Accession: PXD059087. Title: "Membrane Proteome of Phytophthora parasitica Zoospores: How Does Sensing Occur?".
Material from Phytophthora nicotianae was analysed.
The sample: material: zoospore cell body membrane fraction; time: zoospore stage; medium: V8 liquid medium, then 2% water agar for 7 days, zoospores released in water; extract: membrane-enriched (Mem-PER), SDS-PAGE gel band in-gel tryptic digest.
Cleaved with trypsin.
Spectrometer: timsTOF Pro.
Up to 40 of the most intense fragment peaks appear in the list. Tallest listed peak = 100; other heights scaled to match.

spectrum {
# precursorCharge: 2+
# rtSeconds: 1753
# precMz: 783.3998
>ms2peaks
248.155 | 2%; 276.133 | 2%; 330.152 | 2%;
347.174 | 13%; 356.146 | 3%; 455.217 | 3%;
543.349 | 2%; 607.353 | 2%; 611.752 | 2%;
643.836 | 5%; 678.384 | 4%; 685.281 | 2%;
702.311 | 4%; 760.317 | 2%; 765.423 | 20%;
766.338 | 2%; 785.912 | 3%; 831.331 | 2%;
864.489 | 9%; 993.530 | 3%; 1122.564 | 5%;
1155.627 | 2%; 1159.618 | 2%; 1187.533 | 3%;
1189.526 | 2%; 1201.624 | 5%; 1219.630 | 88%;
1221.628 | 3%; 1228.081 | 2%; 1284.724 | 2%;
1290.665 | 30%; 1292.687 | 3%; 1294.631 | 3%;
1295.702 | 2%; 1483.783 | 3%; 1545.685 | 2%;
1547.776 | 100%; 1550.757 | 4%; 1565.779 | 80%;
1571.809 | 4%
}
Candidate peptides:
1) QFAPEEVSAM(+15.99)VLTK (near certain, 99%)
Theoretical neutral mass: 1564.7807 Da
Backbone bonds with an ion: 8 of 13
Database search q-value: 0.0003
Organism: Phytophthora nicotianae
Residues whose order the peaks leave open: Q1-F2, M10-K14
Marked peaks:
276.13  b2
347.17  b3
356.15  internal-PEE
455.22  internal-PEEV
543.35  y5-CH4SO
607.35  y5
678.38  y6
685.28  b6-NH3
702.31  b6
765.42  y7
864.49  y8
993.53  y9
1122.56  y10
1155.63  y11-CH4SO
1187.53  b11-H2O
1201.62  y11-H2O
1219.63  y11
1290.67  y12